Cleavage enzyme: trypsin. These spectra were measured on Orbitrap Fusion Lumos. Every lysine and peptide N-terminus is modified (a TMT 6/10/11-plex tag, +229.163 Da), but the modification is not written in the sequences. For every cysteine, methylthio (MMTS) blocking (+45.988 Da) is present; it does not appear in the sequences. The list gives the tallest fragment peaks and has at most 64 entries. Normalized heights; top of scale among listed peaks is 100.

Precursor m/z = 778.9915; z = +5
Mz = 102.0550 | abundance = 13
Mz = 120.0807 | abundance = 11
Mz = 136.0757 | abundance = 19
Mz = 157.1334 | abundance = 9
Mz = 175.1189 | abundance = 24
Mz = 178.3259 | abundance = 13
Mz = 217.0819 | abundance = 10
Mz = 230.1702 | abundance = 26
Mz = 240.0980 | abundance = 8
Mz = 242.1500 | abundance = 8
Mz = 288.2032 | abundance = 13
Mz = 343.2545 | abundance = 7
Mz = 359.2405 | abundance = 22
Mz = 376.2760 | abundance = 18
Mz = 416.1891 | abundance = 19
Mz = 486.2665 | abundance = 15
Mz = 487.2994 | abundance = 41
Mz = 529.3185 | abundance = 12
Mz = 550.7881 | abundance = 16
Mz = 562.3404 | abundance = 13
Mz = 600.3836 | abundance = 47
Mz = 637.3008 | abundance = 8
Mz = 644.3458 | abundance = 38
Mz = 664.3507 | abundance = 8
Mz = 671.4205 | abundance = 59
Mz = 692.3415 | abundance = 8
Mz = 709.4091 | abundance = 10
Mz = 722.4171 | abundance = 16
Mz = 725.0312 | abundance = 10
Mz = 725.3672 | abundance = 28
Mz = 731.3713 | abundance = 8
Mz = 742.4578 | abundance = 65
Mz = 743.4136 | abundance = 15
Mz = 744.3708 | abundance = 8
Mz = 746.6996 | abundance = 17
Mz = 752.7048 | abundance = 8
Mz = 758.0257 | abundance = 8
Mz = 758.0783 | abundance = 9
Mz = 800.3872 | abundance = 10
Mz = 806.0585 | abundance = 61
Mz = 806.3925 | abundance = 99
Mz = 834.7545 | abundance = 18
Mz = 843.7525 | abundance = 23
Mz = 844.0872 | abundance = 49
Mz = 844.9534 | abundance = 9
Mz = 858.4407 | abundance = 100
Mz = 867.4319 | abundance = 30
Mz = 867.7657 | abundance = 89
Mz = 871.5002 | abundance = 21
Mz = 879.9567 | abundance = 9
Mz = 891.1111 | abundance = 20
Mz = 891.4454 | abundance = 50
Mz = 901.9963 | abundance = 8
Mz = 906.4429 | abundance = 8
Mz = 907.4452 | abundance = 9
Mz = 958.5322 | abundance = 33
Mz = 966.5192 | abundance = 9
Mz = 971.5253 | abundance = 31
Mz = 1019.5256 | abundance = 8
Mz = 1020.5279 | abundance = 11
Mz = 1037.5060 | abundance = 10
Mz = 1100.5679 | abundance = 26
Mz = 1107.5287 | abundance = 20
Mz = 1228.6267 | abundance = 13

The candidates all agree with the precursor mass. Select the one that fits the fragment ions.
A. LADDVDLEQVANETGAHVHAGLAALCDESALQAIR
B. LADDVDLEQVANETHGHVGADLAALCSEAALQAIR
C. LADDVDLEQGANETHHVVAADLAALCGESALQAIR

B
In terms of matched b and y ions, the counts are 14 for A, 24 for B and 17 for C.

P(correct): 99%
Explained peaks: {"E immonium": 102.06, "y1": 175.12, "internal SE": 217.08, "cleaved tag": 230.17, "internal LQ": 242.15, "y2": 288.20, "b1": 343.25, "y3": 359.24, "y4": 487.30, "b3": 529.32, "y5": 600.38, "b4": 644.35, "y6": 671.42, "b18³⁺": 725.03, "y7": 742.46, "b5": 743.41, "b21³⁺": 806.06, "b21³⁺ M+1": 806.39, "b22³⁺": 843.75, "b22³⁺ M+1": 844.09, "b6": 858.44, "b23³⁺": 867.43, "b23³⁺ M+1": 867.77, "y8": 871.50, "b24³⁺": 891.11, "b24³⁺ M+1": 891.45, "y9": 958.53, "b7": 971.53, "b17²⁺": 1037.51, "b8": 1100.57, "y10": 1107.53, "b9": 1228.63}